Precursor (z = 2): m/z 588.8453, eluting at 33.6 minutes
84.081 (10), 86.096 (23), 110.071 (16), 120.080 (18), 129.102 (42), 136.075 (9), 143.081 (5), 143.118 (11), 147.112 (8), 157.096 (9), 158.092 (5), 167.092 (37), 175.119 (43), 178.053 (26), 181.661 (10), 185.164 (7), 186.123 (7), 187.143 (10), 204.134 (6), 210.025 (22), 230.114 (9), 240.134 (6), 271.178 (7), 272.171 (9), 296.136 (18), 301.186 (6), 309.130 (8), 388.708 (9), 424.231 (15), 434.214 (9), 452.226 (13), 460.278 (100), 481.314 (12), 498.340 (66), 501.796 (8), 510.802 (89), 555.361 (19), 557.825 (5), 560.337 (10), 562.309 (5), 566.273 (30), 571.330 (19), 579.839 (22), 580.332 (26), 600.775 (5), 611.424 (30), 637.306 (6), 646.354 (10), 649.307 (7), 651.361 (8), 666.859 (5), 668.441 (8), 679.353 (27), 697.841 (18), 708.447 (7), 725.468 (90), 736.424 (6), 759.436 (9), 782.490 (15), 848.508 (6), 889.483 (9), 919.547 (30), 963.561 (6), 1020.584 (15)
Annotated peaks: 175.119 = y1+ +R | 498.340 = y4+ +PLL | 611.424 = y5+ +I | 725.468 = y6+ +N | 919.547 = y7+ +H(+57.02) | 460.278 = y7++ | 1020.584 = y8+ +T | 510.802 = y8++ | 560.337 = y9++ +V | 157.096 = b2+ +GV | 452.226 = b4+ +TH(+57.02) | 566.273 = b5+ +N | 679.353 = b6+ +I | 388.708 = b7++ +P | 889.483 = b8+ +L | 501.796 = b9++ +L | 158.092 = y1-NH3+ | 271.178 = y2-NH3+ | 481.314 = y4-NH3+ | 708.447 = y6-NH3+ | 240.134 = b3-H2O+ | 434.214 = b4-H2O+ | 129.102 = a2+ | 424.231 = a4+ | 651.361 = a6+ | 579.839 = parent-H2O++ | 580.332 = parent-NH3++ | 296.136 = internal TH(+57.02) | 309.130 = internal H(+57.02)N | 86.096 = imm. L/I | 110.071 = imm. H
ID: GVTH(+57.02)NIPLLR
Conf.: probable
Formula: C52H89N17O14; Theoretical neutral mass: 1175.6775 Da; Error: -1.2 ppm; Backbone bonds with an ion: 9 of 9; Source protein: Propionyl-CoA carboxylase alpha chain, mitochondrial (Pcca, Q91ZA3); Precursor neutral mass: 1175.676 Da; Residues the ladder does not order: none

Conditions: Sample species: Mus musculus. Sample conditions: material: keratinocytes; genotype: Cre-inducible TurboID-MAP3K1 transgenic. Protease: trypsin. The mass spectrometer used was Orbitrap Eclipse, with HCD as the fragmentation method.